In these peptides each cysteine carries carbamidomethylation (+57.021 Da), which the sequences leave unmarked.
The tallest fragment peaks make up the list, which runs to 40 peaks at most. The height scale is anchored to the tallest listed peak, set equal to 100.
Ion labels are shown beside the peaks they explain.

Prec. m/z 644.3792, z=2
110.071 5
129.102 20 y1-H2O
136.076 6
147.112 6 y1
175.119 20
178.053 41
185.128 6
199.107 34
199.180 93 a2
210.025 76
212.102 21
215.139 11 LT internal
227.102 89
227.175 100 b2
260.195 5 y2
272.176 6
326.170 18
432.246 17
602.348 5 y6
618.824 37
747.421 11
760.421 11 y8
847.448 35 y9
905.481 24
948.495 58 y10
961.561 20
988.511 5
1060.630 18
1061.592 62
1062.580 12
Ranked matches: {"LLLTSSAGAVDLK": "99%"}
Elemental formula: C57H102N14O19; Monoisotopic mass: 1286.7446 Da; Error: -0.6 ppm; Share of listed intensity explained: 39%; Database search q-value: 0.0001; Source protein: Hydrolase (PP_1126, Q88NS8)

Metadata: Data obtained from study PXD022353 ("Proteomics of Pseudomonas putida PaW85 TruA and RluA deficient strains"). Sample origin: Pseudomonas putida KT2440. Sample details: strain: PaW85 (KT2440 isogenic); material: whole cells; genotype: truA deletion; medium: M9 glucose + casamino acids; time: mid-log phase. The enzyme used for digestion was trypsin. Measured on LTQ Orbitrap XL.